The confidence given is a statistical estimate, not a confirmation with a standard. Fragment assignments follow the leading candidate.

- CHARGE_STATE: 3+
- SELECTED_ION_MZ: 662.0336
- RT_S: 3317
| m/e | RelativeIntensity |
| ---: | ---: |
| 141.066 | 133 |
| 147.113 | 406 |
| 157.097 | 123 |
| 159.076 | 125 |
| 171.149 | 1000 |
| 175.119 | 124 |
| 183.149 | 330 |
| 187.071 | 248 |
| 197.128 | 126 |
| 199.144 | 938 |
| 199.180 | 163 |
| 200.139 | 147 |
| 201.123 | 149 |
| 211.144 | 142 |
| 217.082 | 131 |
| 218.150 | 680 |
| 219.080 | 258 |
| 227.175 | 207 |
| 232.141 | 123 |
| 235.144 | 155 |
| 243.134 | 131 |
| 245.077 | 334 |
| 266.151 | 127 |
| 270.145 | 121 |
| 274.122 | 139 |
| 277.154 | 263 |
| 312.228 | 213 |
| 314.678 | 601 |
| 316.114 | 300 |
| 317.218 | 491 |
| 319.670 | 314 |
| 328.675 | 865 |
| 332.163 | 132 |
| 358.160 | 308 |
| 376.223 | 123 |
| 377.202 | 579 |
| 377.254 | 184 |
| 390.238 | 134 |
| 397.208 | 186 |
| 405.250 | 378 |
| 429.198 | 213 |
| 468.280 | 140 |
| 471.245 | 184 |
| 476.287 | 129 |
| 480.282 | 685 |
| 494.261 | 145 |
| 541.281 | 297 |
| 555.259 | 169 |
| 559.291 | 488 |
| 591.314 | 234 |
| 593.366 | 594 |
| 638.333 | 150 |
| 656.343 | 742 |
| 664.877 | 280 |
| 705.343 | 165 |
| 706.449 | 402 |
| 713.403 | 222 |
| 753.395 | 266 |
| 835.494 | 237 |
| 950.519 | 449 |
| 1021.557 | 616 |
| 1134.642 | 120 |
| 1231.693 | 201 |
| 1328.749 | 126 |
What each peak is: 147.113 = y1, 159.076 = internal AD-CO, 171.149 = a2, 183.149 = internal PI-CO, 187.071 = internal AD, 199.144 = b2, 199.180 = internal IL-CO, 200.139 = y2-H2O, 201.123 = y2-NH3, 211.144 = internal PI, 217.082 = internal DE-CO, 218.150 = y2, 227.175 = internal IL, 243.134 = internal EI, 245.077 = internal DE, 274.122 = internal LC[Carbamidomethyl], 277.154 = internal LY, 312.228 = b3, 316.114 = internal ADE, 317.218 = y3, 358.160 = internal DEI, 376.223 = internal LYV, 390.238 = internal ILY, 397.208 = internal PIAD, 405.250 = internal PPPI, 429.198 = internal IADE, 471.245 = internal DEIL, 476.287 = internal PPPIA, 480.282 = y4, 494.261 = internal PPIAD, 541.281 = b5-H2O, 559.291 = b5, 591.314 = internal PPPIAD, 593.366 = y5, 638.333 = b6-H2O, 656.343 = b6, 664.877 = y12 2+, 706.449 = y6, 713.403 = y13 2+, 753.395 = b7, 835.494 = y7, 950.519 = y8, 1021.557 = y9, 1134.642 = y10, 1231.693 = y11, 1328.749 = y12
Candidate: VVLC[Carbamidomethyl]SPPPIADEILYVAK, 0.99
Molecular formula: C92H150N20O26S
Calculated mass: 1983.0751 Da
Precursor mass error: +2.0 ppm
Matched intensity: 77%
Backbone bonds with an ion: 15 of 17

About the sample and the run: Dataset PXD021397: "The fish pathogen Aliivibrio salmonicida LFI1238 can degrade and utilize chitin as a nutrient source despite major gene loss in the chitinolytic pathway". Material from Aliivibrio salmonicida LFI1238 was analysed. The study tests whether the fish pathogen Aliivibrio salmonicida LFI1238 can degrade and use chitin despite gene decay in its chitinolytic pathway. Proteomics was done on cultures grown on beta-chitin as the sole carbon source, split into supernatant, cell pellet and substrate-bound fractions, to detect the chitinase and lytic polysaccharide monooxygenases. Sample conditions: strain: LFI1238; medium: minimal medium with 1% beta-chitin as sole carbon source; time: mid-exponential phase. The proteins underwent trypsin digestion. Data were collected with HCD fragmentation on Q Exactive.